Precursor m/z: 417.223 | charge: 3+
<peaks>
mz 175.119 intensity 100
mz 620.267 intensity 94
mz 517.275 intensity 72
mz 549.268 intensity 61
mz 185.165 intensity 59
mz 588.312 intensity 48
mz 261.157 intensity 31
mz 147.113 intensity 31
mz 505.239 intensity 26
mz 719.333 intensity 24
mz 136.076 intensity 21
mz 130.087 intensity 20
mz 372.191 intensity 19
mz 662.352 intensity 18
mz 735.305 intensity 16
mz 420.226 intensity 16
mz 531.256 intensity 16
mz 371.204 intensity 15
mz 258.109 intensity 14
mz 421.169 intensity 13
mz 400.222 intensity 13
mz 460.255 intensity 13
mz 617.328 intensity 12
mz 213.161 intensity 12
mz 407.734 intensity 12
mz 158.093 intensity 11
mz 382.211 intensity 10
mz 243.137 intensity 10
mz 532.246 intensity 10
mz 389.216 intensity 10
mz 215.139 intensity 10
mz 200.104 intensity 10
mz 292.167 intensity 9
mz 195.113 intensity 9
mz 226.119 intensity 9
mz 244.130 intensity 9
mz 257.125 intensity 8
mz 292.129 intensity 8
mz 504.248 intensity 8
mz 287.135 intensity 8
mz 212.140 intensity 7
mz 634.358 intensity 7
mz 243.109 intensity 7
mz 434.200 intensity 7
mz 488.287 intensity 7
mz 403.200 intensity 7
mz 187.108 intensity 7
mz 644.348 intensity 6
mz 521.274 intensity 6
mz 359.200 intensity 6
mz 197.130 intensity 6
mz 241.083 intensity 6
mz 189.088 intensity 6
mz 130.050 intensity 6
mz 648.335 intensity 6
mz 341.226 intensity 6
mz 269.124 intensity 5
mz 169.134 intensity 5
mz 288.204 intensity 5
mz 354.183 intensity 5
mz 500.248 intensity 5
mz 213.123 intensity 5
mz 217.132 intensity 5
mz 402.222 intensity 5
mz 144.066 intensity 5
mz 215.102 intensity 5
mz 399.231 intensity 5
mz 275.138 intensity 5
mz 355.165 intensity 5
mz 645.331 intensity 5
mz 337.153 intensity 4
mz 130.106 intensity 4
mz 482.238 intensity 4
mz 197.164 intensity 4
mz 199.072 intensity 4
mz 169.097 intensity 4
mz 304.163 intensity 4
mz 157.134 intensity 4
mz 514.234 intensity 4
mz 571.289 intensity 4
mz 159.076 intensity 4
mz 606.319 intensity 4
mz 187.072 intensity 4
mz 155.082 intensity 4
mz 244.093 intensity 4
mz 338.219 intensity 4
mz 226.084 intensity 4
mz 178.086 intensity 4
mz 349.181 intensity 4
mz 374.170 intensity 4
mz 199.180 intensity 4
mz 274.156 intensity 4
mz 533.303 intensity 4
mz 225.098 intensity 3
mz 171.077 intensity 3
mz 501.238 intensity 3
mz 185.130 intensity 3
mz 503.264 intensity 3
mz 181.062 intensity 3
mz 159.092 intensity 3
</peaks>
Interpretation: KYQELAGAQNK (firm)
Bonds covered: 9 of 10; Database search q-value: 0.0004; Neutral mass: 1248.647 Da
Matched peaks:
130.09	y1-17
136.08	Imm-Y
147.11	y1
195.11	y3^2
200.10	int(AGA)
244.13	y2-17
257.13	int(GAQ)
261.16	y2
274.16	b2-18
275.14	b4^2
292.17	b2
371.20	y3-18
372.19	y3-17
389.22	y3
403.20	b3-17
420.23	b3
460.26	y4
500.25	y5-17
517.28	y5
521.27	a4
531.26	b4-18
532.25	b4-17
549.27	b4
571.29	y6-17
588.31	y6
634.36	a5
644.35	b5-18
645.33	b5-17
662.35	b5
Probable second peptide in the scan: IVDASGDR (2+), giving y1 175.12, b2 213.16, y4 434.20, y5 505.24, y6 620.27, y7 719.33

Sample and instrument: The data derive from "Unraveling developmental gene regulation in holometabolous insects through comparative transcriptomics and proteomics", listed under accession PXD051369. Origin (species): Bombyx mori. Recorded for this sample: material: whole animal; time: pupa, day 3 post-pupation; stage: pupa. Digestion enzyme: trypsin. Spectra from Orbitrap Exploris 480, fragmentation method HCD.